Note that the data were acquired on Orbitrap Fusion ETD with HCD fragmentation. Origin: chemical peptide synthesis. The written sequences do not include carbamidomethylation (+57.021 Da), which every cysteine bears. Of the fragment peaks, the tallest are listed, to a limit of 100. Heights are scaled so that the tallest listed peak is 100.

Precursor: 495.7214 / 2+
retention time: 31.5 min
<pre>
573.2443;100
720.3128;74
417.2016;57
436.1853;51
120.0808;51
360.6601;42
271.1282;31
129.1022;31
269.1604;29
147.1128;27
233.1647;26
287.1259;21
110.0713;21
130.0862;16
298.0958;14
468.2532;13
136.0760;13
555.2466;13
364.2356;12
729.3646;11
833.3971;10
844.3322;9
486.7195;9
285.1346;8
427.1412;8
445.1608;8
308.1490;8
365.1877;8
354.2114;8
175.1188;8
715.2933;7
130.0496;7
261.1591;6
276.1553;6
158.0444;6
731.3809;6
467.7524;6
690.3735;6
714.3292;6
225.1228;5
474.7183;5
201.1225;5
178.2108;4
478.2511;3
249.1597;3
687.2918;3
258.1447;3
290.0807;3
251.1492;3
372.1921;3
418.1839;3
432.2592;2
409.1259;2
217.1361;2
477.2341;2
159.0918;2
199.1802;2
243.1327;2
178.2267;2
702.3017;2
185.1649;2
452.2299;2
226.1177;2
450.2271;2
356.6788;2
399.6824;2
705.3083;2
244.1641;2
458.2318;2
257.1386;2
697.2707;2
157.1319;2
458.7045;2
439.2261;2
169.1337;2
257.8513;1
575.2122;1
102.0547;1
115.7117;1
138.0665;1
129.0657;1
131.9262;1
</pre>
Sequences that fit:
  (+42.01)-DLFHCEK, probability 0.85
Modifications: acetylation on the N-terminus | Chemical formula: C43H63N11O14S | Calculated mass: 989.4277 Da | Precursor mass error: +0.6 ppm | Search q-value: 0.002 | Order not fixed by the main ion series: none
Assigned peaks:
immonium E 102.0547
immonium H 110.0713
immonium F 120.0808
y1-H2O 129.1022
a1 130.0496
y1-NH3 130.0862
y1 147.1128
b1 158.0444
int LF-CO 233.1647
a2 243.1327
int FH-CO 257.1386
y2-H2O 258.1447
int LF 261.1591
b2 271.1282
y2 276.1553
int FH 285.1346
y4 2+ 287.1259
int CE 290.0807
int HC 298.0958
y5 2+ 360.6601
int HCE-H2O 409.1259
y6 2+ 417.2016
int HCE 427.1412
y3 436.1853
prec-H2O 2+ 486.7195
y4 573.2443
a5 687.2918
b5-H2O 697.2707
y5-H2O 702.3017
b5 715.2933
y5 720.3128
y6 833.3971
b6 844.3322